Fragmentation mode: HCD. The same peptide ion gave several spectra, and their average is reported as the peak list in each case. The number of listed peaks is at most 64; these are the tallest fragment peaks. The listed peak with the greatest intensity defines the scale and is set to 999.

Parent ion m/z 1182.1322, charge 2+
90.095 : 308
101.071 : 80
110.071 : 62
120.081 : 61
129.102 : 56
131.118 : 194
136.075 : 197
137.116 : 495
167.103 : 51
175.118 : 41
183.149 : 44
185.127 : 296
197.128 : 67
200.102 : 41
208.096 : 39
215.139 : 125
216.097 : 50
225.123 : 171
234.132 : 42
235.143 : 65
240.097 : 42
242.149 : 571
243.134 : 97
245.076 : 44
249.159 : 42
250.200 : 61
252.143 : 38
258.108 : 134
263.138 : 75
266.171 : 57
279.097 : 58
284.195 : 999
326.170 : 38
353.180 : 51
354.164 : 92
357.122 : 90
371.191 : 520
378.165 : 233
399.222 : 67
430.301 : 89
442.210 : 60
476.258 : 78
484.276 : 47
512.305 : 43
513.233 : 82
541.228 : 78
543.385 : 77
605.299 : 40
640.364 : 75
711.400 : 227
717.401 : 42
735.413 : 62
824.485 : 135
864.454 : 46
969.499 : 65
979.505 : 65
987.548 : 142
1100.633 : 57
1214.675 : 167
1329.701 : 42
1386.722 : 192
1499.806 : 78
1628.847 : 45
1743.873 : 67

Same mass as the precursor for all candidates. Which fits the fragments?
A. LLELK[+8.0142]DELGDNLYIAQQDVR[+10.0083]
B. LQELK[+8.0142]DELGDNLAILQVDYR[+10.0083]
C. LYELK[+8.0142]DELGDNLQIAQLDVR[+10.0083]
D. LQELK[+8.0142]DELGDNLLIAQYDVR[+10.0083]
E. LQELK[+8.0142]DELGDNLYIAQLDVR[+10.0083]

Answer: E
A count of matched b and y ions gives 3 for A, 14 for B, 8 for C, 16 for D and 20 for E.

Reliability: confident
Assigned peaks:
185.13	y1
284.20	y2
399.22	y3
512.31	y4
640.36	y5
711.40	y6
824.49	y7
987.55	y8
1100.63	y9
1214.68	y10
1329.70	y11
1386.72	y12
1499.81	y13
1628.85	y14
1743.87	y15
242.15	b2
371.19	b3
484.28	b4
735.41	b6
864.45	b7
225.12	b2-NH3
353.18	b3-H2O
354.16	b3-NH3
717.40	b6-H2O
200.10	int(AQ)
215.14	int(EL-CO)
240.10	int(QE-H2O)
243.13	int(EL)
245.08	int(DE)
250.20	int(LK[+8.0142])
252.14	int(K[+8.0142]D)
258.11	int(QE)
101.07	Q immonium
136.08	Y immonium